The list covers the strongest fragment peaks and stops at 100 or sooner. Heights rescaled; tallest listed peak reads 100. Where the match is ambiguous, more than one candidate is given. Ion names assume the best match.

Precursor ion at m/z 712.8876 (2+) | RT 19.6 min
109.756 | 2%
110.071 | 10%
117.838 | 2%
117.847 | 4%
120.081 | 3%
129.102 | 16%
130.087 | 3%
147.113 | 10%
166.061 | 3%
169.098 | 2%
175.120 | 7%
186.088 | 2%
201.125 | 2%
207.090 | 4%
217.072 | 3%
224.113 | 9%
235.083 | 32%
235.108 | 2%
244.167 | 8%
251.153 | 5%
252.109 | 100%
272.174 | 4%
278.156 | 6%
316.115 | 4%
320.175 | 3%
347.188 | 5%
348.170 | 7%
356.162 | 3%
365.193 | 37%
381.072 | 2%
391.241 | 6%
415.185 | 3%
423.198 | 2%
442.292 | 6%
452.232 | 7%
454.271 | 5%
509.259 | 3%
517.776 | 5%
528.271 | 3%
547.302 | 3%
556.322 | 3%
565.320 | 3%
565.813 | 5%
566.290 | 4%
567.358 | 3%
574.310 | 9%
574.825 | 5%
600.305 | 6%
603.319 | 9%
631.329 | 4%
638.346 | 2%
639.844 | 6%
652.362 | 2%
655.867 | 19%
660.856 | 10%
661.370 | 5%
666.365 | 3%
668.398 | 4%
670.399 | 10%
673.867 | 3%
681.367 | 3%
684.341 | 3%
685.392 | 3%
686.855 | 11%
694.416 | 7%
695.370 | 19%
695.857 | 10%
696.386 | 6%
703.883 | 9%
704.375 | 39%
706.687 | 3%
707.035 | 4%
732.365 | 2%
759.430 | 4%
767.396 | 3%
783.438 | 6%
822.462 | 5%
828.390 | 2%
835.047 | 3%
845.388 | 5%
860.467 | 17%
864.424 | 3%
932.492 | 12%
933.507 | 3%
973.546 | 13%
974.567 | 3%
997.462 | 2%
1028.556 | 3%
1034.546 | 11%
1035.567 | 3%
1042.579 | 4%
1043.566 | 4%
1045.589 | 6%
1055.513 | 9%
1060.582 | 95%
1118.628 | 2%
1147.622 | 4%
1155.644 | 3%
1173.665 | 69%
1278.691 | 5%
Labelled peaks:
mz,ion
110.071,imm. H
129.102,y(1)-H2O+
130.087,y(1)-NH3+
147.113,y(1)+
201.125,internal IS
224.113,a(2)+
235.083,b(2)-NH3+
251.153,internal HI
252.109,b(2)+
278.156,y(2)+
347.188,b(3)-H2O+
348.170,b(3)-NH3+
365.193,b(3)+
391.241,y(3)+
452.232,b(4)+
509.259,b(9)-NH3++
517.776,b(9)++
547.302,b(5)-H2O+
565.320,b(5)+
574.310,b(10)++
603.319,y(5)+
631.329,b(11)-NH3++
639.844,b(11)++
655.867,y(11)++
666.365,b(6)+
703.883,p-H2O++
704.375,p-NH3++
759.430,y(6)+
822.462,b(7)+
860.467,y(7)+
973.546,y(8)+
1034.546,b(9)+
1042.579,y(9)-H2O+
1043.566,y(9)-NH3+
1060.582,y(9)+
1147.622,b(10)+
1155.644,y(10)-H2O+
1173.665,y(10)+
Top candidate: NHISLTRPDLMK - high
Mods: none
Precursor mass error: +0.1 ppm
Backbone bonds with an ion: 10 of 11
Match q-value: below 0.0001
Protein match: Fibronectin type-III domain-containing protein (Amuc_1593, B2ULM6)
Residues: 150-161
Organism: Akkermansia muciniphila
Neutral mass: 1423.761 Da

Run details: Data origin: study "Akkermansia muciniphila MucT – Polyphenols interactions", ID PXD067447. Sample species: Akkermansia muciniphila ATCC BAA-835. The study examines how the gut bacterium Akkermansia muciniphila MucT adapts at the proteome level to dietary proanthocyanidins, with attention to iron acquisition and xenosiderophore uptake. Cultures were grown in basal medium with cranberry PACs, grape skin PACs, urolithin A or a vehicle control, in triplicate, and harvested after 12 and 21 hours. Sample details: strain: MucT (ATCC BAA-835); material: cells; medium: basal medium; treatment: vehicle control; time: 12 h. Proteolysis: trypsin. Precursors were fragmented using HCD; instrument: Orbitrap Exploris 480.